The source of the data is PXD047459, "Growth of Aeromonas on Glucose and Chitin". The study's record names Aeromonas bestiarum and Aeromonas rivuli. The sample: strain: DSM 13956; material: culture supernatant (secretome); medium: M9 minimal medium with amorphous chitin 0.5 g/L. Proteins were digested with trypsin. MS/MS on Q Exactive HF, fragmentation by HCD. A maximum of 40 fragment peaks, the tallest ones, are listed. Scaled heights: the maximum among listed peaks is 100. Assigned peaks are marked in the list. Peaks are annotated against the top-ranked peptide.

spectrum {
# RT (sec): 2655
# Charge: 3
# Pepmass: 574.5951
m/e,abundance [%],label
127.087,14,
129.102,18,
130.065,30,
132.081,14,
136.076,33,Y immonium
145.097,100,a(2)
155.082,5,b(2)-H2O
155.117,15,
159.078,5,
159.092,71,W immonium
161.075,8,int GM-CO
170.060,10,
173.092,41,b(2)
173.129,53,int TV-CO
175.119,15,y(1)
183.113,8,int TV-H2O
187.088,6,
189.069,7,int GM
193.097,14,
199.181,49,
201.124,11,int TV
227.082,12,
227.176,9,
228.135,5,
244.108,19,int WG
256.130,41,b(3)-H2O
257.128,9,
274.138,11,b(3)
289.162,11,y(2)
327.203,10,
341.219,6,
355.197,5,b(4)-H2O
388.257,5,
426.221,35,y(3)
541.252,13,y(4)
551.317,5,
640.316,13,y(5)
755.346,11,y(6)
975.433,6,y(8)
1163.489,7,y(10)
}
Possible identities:
  TATVWGMGYDVDHNR (0.99)
Modified residues: none
Calculated monoisotopic mass: 1720.7628 Da
Intensity explained: 69%
Bond coverage: 10 of 14
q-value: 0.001
Neutral mass: 1720.763 Da